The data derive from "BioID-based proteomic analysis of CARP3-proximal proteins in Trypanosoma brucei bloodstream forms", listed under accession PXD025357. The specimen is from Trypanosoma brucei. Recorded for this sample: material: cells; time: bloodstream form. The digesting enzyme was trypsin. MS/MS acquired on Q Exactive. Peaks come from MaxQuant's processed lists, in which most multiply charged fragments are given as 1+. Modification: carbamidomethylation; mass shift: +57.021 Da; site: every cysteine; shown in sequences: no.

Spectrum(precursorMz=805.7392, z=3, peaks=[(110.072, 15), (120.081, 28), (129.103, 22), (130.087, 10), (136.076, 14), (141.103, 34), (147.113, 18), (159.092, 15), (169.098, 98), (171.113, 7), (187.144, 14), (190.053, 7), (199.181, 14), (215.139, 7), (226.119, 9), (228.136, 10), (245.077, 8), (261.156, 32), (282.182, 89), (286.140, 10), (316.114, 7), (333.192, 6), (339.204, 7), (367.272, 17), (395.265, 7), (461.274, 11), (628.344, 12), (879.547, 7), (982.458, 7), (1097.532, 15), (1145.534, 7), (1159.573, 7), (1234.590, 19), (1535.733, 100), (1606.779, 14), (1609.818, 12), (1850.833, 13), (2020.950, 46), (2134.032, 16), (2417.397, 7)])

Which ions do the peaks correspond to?
110.072,imm H
120.081,imm F
129.103,y1-H2O
130.087,y1-NH3
141.103,a2
147.113,y1
169.098,b2
171.113,int. IG
226.119,int. APG
228.136,int. IN
245.077,int. DE
261.156,y2
282.182,b3
286.140,int. GLD
316.114,int. DEA
367.272,a4
395.265,b4
461.274,y4
982.458,y17^2+
1097.532,y9
1159.573,y21^2+
1234.590,y10
1535.733,y13
1606.779,y14
1850.833,y16
2020.950,y18
2134.032,y19

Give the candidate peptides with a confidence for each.
PALIGLDEAPGFHEMTFQSINK
Confidence in the match: near certain, 99%
Lower-ranked matches: none close

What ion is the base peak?
You are looking at y13 at m/z 1535.733, which corresponds to the last 13 residues (PGFHEMTFQSINK), charge 1+.